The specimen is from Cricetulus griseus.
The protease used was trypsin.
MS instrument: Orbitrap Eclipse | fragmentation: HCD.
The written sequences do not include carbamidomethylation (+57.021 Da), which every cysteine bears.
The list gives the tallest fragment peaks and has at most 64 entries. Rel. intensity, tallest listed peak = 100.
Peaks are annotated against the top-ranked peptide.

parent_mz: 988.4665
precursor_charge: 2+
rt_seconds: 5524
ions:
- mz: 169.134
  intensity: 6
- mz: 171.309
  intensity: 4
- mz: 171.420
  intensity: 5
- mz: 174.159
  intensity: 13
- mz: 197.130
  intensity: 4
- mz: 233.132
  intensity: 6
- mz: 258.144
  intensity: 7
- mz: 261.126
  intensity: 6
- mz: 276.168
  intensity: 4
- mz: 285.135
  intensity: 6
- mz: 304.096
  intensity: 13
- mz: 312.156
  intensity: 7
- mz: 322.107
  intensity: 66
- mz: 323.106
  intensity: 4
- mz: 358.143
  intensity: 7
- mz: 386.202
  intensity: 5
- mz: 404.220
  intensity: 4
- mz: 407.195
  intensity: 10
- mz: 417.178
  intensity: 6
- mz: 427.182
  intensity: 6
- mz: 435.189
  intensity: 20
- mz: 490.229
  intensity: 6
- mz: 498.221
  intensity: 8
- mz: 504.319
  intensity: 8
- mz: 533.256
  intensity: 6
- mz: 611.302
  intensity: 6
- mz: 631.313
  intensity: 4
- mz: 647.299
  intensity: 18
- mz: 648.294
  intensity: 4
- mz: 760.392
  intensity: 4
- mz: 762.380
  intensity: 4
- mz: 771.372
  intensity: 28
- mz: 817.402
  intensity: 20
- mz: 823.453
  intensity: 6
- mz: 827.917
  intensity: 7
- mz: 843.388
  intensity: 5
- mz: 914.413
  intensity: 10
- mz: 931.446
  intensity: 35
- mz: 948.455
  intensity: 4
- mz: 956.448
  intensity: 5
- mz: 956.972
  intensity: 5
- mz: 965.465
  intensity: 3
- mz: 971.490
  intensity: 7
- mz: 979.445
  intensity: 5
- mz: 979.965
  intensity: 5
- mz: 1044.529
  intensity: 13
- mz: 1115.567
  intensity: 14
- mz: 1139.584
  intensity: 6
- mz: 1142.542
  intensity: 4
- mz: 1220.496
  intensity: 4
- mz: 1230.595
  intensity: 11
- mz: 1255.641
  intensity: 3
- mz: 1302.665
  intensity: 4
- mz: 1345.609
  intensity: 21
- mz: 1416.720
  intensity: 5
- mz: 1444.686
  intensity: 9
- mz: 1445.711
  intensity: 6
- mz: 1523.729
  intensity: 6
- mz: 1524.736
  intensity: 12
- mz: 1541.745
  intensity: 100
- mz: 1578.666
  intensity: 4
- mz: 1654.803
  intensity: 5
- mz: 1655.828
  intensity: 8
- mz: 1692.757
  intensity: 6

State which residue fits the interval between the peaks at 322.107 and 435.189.
Difference 113.082, in line with leucine or isoleucine (L/I) (residue mass 113.084).

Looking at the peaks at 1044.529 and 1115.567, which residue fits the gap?
A residue mass of 71.037, that of alanine (A), matches the observed gap of 71.038.

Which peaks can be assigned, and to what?
533.256 = y_4+; 647.299 = y_5+; 760.392 = y_6+; 817.402 = y_7+; 931.446 = y_8+; 1044.529 = y_9+; 1115.567 = y_10+; 1230.595 = y_11+; 1345.609 = y_12+; 1444.686 = y_13+; 1541.745 = y_14+; 771.372 = y_14++; 827.917 = y_15++; 322.107 = b_3+; 435.189 = b_4+; 631.313 = b_6+; 258.144 = y_2-NH3+; 386.202 = y_3-H2O+; 914.413 = y_8-NH3+; 1523.729 = y_14-H2O+; 304.096 = b_3-H2O+; 417.178 = b_4-H2O+; 407.195 = a_4+; 979.965 = prec-NH3++; 169.134 = internal PV-CO; 197.130 = internal PV; 233.132 = internal M[Oxidation]L-CO; 261.126 = internal M[Oxidation]L; 312.156 = internal PVD; 427.182 = internal PVDD; 498.221 = internal PVDDA; 611.302 = internal PVDDAI; 1524.736 = y_14-H2O+ M+1

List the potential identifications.
SSM[Oxidation]LPVDDAINGLNEEQK
Confidence: secure, 99%

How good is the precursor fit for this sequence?
m/z (calc) = 988.4675; error = -1.0 ppm.

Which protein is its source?
Isovaleryl-CoA dehydrogenase, mitochondrial (Ivd, A0A9J7G720), residues 29 to 46.

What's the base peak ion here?
The ion y_14+ gives the peak at m/z 1541.745; it corresponds to the last 14 residues (PVDDAINGLNEEQK), charge 1+.